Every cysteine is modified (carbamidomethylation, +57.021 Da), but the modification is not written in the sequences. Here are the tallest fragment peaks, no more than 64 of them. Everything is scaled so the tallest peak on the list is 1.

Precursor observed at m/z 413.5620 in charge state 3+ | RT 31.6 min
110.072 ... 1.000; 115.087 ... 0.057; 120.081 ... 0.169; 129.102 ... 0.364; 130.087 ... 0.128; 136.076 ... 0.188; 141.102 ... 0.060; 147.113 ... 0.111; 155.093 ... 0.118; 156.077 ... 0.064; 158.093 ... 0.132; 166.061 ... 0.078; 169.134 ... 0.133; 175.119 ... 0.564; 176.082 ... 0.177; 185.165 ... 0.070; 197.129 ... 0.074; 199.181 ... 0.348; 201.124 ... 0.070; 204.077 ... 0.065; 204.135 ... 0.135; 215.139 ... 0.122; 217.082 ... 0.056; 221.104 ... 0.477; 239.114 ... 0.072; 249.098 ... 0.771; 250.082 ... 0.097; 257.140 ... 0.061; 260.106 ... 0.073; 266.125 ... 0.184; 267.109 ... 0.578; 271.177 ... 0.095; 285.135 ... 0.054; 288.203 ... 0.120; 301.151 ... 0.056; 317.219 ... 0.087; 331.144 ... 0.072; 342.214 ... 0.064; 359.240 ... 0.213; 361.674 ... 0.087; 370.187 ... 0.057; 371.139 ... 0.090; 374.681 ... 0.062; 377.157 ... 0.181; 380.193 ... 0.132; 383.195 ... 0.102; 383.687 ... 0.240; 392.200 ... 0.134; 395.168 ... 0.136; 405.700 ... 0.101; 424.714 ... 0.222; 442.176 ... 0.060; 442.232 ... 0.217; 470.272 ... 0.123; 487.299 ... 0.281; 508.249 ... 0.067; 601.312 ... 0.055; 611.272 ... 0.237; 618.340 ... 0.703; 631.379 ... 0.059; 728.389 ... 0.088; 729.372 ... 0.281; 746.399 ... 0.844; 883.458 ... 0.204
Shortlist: {"IIEHQMQALR": 0.99}
Modified residues: none | Chemical formula: C53H91N17O15S | Calculated mass: 1237.6601 Da | Matched intensity: 62% | Backbone bonds with an ion: 7 of 9 | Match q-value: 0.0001 | From protein: Acyl-coenzyme A oxidase-like protein (Acoxl, Q9DBS4) | Residues: 303-312 | Species: Mus musculus | Order not fixed by the main ion series: I1-E3
Assignments:
ion	m/z
y1+	175.119
y2+	288.203
y3+	359.240
y4+	487.299
y5+	618.340
y6+	746.399
y7+	883.458
y7++	442.232
y1-NH3+	158.093
y2-NH3+	271.177
y3-NH3+	342.214
y4-NH3+	470.272
y5-NH3+	601.312
y6-NH3+	729.372
a2+	199.181
EH-CO internal	239.114
EH-H2O internal	249.098
QM internal	260.106
HQ internal	266.125
EH internal	267.109
MQA internal	331.144
EHQ-H2O internal	377.157
IEH internal	380.193
EHQ internal	395.168
IEHQ internal	508.249
imm H	110.072

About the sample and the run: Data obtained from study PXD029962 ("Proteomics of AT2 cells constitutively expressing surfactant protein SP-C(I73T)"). Organism of origin: Mus musculus. Sample conditions: strain: C57BL/6J; material: isolated lung alveolar type 2 cells; genotype: Sftpc I73T knock-in with Emc3 deletion in AT2 cells (I73T/CreERT;Emc3 flox/flox). The proteins were cleaved with trypsin. MS/MS on Q Exactive HF, fragmentation by HCD.